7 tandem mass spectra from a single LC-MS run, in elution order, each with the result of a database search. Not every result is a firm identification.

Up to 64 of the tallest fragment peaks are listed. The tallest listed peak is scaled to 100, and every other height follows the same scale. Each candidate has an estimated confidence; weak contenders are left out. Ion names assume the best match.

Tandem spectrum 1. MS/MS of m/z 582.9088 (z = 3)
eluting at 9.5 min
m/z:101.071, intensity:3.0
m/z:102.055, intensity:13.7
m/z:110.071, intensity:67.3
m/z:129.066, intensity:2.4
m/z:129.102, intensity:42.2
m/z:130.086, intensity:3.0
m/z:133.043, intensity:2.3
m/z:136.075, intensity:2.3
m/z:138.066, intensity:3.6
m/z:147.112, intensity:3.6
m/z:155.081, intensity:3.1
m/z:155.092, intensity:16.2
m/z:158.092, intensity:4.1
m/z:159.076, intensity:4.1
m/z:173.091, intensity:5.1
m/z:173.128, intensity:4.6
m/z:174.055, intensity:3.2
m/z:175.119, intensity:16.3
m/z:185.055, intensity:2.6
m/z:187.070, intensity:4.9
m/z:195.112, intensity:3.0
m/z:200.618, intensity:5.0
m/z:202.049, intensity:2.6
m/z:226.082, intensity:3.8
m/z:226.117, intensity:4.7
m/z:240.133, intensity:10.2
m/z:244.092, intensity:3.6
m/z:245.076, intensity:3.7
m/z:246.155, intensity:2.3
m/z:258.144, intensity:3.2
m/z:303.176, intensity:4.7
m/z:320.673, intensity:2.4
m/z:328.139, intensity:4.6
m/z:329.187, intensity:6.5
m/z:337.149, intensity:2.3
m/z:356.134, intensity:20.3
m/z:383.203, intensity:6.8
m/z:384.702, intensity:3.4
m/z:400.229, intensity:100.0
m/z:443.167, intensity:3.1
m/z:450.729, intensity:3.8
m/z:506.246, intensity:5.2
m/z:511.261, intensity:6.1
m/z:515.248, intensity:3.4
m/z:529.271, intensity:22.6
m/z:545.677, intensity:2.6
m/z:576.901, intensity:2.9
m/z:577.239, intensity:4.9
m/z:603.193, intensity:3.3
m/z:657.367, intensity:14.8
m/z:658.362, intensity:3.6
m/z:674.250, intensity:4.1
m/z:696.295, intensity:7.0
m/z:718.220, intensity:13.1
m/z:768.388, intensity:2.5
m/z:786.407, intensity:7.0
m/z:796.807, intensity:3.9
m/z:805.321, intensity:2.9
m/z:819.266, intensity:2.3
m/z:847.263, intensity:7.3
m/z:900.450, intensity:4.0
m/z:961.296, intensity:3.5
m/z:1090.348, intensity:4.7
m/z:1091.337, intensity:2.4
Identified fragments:
175.119,y1
246.155,y2
303.176,y3
400.229,y4
200.618,y4^2
529.271,y5
657.367,y6
329.187,y6^2
786.407,y7
900.450,y8
450.729,y8^2
515.248,y9^2
696.295,y12^2
805.321,y13^2
356.134,b2
443.167,b3
603.193,b4
718.220,b5
847.263,b6
961.296,b7
1090.348,b8
545.677,b8^2
674.250,b10^2
158.092,y1-NH3
383.203,y4-NH3
511.261,y5-H2O
320.673,y6-NH3^2
768.388,y7-H2O
384.702,y7-H2O^2
506.246,y9-H2O^2
796.807,y13-NH3^2
328.139,a2
819.266,a6
576.901,p-H2O^3
577.239,p-NH3^3
101.071,internal GA-CO
129.066,internal GA
155.081,internal PG
226.082,internal EN-H2O
226.117,internal PGA
240.133,internal EK-H2O
244.092,internal EN
245.076,internal DE
258.144,internal EK
102.055,immonium E
110.071,immonium H
133.043,immonium C(cam)
Top candidate: HW(diox)SC(cam)DENEKEPGAR, 0.90
Elemental formula: C70H103N23O28S
Order taken from the database: none

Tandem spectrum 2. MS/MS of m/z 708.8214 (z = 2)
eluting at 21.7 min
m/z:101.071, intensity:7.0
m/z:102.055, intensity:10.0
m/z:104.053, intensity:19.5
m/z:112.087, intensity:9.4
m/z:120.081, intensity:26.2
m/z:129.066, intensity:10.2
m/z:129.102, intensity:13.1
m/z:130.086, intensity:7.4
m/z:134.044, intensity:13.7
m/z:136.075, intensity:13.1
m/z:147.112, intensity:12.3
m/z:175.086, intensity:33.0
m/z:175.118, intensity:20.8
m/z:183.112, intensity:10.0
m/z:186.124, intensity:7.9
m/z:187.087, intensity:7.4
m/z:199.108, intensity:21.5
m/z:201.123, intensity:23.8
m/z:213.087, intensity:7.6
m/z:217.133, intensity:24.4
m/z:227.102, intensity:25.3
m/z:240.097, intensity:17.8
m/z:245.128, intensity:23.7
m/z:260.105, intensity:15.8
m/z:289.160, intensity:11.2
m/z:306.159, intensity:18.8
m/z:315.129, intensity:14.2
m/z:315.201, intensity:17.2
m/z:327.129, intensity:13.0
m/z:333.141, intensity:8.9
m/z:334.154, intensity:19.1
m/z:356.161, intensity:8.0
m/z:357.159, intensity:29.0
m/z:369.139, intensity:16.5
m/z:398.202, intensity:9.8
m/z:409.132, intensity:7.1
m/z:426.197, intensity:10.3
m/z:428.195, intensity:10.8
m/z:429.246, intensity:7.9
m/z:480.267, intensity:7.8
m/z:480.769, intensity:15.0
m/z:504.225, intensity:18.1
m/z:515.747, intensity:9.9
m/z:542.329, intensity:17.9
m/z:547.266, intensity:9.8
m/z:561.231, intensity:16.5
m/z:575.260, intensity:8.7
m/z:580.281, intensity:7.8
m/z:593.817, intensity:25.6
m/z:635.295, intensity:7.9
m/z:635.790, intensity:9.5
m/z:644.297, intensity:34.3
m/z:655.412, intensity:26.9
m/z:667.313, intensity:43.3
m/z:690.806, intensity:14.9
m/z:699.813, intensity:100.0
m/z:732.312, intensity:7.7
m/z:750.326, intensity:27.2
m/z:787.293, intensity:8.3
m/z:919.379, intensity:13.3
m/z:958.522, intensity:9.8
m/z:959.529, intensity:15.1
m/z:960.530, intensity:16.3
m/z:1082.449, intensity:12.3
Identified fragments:
175.118,y1
289.160,y3
580.281,y5
667.313,y6
644.297,y11^2
409.132,b3
635.295,b5
750.326,b6
635.790,y11-NH3^2
240.097,b2-H2O
732.312,b6-H2O
102.055,a1
699.813,p-H2O^2
101.071,immonium Q
112.087,immonium R-NH3
136.075,immonium Y
Top candidate: EQELIDSYQGGR plus a sodium ion in place of a proton (+21.982 Da), site not determined, 0.90

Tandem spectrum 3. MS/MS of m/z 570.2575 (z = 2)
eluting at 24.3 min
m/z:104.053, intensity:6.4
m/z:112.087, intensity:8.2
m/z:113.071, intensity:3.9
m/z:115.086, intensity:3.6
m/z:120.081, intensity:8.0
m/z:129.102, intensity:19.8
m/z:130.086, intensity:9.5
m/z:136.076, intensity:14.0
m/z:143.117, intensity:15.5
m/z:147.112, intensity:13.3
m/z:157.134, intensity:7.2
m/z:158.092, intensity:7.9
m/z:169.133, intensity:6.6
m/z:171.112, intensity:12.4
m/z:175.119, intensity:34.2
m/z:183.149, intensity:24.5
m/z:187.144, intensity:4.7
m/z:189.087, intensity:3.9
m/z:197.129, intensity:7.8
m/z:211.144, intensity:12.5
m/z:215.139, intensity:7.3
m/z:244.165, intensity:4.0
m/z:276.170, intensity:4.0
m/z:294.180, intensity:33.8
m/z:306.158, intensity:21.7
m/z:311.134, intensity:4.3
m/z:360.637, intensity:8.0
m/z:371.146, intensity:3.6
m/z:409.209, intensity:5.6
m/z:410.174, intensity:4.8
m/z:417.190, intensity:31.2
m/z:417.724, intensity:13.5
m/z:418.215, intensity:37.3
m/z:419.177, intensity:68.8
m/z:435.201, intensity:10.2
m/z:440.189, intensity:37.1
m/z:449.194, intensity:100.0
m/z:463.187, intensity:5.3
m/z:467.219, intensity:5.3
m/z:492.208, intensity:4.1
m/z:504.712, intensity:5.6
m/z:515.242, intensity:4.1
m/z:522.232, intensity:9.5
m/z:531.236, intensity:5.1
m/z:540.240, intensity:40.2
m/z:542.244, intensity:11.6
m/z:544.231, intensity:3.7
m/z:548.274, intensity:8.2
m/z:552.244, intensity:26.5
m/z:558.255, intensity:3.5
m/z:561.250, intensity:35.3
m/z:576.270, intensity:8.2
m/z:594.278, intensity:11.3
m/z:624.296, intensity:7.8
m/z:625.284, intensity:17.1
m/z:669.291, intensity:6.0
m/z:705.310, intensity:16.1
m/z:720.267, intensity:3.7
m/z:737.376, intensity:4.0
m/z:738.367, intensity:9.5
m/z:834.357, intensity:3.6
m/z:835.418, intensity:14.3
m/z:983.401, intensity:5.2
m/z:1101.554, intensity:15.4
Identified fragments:
175.119,y1
306.158,y2
435.201,y3
576.270,b5
705.310,b6
834.357,b7
158.092,y1-NH3
417.190,y3-H2O
504.712,y8-H2O^2
558.255,b5-H2O
548.274,a5
561.250,p-H2O^2
463.187,internal E(ca)PVV
104.053,immonium M
112.087,immonium R-NH3
Top candidate: IEPVVEEMR and a calcium ion in place of two protons (+37.947 Da), position not fixed by the fragments, 0.90

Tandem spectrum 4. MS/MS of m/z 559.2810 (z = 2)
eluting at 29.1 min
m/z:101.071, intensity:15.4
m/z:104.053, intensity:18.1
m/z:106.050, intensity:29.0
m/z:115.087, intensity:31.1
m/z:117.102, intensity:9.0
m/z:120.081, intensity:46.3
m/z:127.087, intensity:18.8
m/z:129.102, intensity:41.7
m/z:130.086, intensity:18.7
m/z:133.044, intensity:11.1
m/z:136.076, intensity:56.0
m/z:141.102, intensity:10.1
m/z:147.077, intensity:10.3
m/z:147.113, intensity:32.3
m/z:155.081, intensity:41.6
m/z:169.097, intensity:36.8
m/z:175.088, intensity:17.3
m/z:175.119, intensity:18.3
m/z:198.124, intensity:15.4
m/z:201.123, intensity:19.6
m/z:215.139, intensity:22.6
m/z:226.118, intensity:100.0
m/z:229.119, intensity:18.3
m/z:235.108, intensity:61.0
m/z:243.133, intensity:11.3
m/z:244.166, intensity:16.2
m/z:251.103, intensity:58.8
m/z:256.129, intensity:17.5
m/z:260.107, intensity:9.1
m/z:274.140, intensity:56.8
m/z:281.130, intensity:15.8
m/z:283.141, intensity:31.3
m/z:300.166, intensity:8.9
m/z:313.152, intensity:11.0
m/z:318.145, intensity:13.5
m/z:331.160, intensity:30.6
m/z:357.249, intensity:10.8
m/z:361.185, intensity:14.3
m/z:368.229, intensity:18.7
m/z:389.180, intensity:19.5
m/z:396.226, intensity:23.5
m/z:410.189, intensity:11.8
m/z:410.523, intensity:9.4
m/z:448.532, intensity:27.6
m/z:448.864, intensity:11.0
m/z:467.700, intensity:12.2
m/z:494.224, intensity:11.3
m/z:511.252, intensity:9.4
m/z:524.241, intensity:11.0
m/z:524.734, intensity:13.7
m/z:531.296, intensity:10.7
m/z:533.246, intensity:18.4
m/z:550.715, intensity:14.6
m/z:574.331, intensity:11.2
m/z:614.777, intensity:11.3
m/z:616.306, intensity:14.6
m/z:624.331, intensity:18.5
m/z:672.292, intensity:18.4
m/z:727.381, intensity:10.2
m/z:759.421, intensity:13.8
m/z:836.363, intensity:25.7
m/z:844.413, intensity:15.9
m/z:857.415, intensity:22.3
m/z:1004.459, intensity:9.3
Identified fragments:
106.050,y1
274.140,y3
331.160,y4
494.224,y5
1004.459,y10
229.119,b2
511.252,b5
624.331,b6
844.413,b8
256.129,y3-H2O
313.152,y4-H2O
201.123,a2
226.118,internal GPA
283.141,internal PQG
318.145,internal YGP
389.180,internal YGPA
396.226,internal PQGL
616.306,internal PQGLYG
101.071,immonium Q
136.076,immonium Y
Top candidate: LDPQGLYGPAS, 0.99
Elemental formula: C50H76N12O17
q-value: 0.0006
Order taken from the database: P3-G5, P9-A10

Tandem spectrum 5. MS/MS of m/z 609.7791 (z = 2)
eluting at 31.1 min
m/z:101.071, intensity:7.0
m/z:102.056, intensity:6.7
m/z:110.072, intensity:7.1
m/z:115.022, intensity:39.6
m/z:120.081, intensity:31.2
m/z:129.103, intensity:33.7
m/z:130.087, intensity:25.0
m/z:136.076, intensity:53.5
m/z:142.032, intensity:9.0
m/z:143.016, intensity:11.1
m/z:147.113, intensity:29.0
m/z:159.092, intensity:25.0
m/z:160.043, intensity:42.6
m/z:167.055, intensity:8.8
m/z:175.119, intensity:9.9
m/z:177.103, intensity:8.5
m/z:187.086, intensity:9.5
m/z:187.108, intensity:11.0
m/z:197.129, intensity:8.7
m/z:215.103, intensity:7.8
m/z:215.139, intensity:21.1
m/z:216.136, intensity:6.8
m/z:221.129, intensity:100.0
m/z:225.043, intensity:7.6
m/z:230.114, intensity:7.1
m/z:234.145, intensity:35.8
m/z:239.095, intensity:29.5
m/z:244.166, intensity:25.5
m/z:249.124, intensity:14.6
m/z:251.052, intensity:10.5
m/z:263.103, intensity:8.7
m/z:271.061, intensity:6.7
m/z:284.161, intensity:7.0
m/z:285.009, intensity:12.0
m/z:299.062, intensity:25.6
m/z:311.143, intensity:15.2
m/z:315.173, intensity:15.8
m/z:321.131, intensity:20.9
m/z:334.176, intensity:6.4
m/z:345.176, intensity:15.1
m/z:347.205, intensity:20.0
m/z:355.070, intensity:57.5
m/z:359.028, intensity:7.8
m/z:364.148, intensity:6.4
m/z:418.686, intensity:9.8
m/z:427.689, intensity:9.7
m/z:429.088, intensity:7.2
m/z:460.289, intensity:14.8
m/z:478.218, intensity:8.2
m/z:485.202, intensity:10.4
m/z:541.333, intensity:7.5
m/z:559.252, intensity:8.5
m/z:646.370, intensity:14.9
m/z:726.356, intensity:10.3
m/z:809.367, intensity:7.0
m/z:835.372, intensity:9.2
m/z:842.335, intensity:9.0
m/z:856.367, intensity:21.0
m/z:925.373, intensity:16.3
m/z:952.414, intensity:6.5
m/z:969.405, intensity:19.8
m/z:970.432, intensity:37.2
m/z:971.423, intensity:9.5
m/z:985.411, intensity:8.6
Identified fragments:
147.113,y1
234.145,y2
726.356,y6
970.432,y8
559.252,y9^2
249.124,b2
364.148,b3
856.367,b7
985.411,b8
129.103,y1-H2O
130.087,y1-NH3
216.136,y2-H2O
345.176,y3-H2O
952.414,y8-H2O
221.129,a2
102.056,immonium E
120.081,immonium F
Top candidate: TFDEIIDESK with a sodium ion in place of a proton (+21.982 Da) (unlocalised), 0.90

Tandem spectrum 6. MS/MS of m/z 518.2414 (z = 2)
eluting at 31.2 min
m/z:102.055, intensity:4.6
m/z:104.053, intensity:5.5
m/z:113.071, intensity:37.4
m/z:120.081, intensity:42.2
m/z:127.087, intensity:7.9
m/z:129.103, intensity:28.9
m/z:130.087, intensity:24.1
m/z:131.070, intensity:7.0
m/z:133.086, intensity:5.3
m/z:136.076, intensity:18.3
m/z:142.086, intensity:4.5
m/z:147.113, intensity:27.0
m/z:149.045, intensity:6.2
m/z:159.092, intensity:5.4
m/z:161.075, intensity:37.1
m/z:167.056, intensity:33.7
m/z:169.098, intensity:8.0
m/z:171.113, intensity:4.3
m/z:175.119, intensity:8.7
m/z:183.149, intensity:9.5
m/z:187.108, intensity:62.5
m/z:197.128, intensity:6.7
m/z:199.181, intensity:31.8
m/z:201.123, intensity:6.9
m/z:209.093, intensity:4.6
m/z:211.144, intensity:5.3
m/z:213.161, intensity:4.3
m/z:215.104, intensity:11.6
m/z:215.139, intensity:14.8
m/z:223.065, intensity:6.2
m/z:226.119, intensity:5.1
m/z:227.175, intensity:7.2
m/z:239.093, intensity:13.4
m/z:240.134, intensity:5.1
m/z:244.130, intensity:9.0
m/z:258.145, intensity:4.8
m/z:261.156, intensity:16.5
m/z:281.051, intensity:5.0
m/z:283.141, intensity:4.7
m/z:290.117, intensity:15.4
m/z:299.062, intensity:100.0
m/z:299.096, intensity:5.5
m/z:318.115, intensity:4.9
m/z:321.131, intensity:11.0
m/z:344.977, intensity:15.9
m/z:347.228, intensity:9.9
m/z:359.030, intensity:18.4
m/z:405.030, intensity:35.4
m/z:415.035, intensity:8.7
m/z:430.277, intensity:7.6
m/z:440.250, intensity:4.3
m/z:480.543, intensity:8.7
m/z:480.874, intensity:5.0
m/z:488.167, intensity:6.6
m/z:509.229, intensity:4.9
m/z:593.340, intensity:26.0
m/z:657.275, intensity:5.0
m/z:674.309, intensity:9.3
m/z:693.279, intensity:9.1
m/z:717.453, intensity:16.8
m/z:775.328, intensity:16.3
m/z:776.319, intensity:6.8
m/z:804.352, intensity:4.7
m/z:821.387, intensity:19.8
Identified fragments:
147.113,y1
261.156,y2
674.309,y5
821.387,y6
215.104,b2
775.328,b6
129.103,y1-H2O
130.087,y1-NH3
244.130,y2-NH3
657.275,y5-NH3
804.352,y6-NH3
187.108,a2
509.229,p-H2O^2
120.081,immonium F
136.076,immonium Y
Top candidate: DVFYLDNK + a sodium ion in place of a proton (+21.982 Da) (site open), 0.90

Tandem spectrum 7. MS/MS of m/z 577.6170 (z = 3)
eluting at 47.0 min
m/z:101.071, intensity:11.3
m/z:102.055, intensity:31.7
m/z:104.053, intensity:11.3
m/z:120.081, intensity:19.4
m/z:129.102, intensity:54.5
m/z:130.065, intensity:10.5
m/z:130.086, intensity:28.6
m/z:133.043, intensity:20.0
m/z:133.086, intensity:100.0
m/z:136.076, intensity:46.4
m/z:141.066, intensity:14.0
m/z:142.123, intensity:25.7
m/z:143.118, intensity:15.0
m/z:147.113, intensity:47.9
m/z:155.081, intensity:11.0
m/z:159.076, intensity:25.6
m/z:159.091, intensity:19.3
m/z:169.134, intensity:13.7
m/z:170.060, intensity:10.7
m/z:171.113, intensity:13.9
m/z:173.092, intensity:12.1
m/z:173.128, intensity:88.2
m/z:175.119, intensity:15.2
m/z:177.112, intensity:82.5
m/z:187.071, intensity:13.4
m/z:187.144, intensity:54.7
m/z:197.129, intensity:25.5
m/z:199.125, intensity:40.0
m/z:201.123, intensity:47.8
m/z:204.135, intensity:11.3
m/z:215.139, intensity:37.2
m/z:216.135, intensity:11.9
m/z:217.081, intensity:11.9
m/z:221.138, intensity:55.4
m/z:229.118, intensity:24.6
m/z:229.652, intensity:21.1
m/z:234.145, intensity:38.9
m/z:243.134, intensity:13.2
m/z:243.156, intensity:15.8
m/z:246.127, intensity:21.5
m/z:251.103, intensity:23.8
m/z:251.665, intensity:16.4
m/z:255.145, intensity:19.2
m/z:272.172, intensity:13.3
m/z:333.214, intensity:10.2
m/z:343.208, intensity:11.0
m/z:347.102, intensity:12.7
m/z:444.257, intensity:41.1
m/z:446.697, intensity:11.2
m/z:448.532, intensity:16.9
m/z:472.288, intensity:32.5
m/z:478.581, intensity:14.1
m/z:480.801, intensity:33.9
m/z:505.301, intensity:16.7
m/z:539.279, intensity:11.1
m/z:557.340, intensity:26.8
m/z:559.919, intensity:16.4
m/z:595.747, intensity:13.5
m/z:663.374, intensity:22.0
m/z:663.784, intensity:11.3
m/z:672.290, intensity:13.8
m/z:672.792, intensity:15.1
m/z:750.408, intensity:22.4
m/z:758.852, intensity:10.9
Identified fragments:
147.113,y1
234.145,y2
333.214,y3
505.301,y5
663.374,y7
750.408,y8
758.852,y16^2
215.139,b2
129.102,y1-H2O
130.086,y1-NH3
216.135,y2-H2O
197.129,b2-H2O
187.144,a2
102.055,immonium E
Top candidate: LTLEAEGSSASSAATVSK plus a sodium ion in place of a proton (+21.982 Da), site not determined, 0.40

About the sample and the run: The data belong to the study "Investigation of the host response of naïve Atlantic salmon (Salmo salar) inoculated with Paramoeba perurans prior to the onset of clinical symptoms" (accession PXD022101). Species of origin: Salmo salar. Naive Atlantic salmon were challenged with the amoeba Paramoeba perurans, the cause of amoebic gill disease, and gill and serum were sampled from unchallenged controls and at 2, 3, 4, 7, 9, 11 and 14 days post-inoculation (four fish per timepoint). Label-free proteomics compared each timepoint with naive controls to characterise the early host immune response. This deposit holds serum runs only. Experimental condition: material: blood serum. Proteolytic enzyme: trypsin. Fragmentation by HCD; spectra measured on Q Exactive.